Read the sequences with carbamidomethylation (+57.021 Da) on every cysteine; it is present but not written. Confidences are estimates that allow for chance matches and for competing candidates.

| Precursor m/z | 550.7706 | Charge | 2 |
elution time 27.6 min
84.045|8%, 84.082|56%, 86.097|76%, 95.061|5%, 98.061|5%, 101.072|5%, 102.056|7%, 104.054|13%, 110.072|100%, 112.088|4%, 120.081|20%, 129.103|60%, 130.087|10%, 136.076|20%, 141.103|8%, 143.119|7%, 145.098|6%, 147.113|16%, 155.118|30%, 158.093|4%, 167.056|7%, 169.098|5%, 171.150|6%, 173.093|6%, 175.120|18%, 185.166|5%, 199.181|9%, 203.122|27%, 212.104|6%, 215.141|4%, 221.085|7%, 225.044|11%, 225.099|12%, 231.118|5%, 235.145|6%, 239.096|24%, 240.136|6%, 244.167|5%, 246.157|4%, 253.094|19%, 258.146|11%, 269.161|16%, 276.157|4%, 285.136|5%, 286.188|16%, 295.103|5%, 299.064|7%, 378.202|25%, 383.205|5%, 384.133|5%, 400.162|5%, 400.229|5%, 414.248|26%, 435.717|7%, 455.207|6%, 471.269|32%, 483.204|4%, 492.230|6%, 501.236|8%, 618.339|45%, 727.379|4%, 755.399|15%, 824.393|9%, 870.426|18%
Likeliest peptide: VMDHFANPR[Methyl]
Match confidence: very low
Neutral mass: 1099.527 Da
Marked peaks: y2 286.188, y3 400.229, y4 471.269, y5 618.339, y6 755.399, y6²⁺ 378.202, y7 870.426, y7²⁺ 435.717, y8²⁺ 501.236, b2 231.118, b4 483.204, y2-NH3 269.161, y3-NH3 383.205, y8-H2O²⁺ 492.230, a2 203.122, a4 455.207, int MDH 384.133, int DHF 400.162, immonium M 104.054, immonium H 110.072, immonium F 120.081

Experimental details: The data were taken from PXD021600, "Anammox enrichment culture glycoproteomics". Organisms in this study: Candidatus Kuenenia stuttgartensis and Candidatus Brocadia sapporoensis. Bead-beating lysis, TCA precipitation, reduction/alkylation, trypsin digestion, HLB desalting, optional ZIC glycopeptide enrichment or in-gel digestion; nanoLC C18 on Q Exactive Plus, DDA top10 (MS2 17K or 140K resolution). Sample details: material: enrichment culture biomass. Proteolysis: trypsin. The fragmentation method was HCD.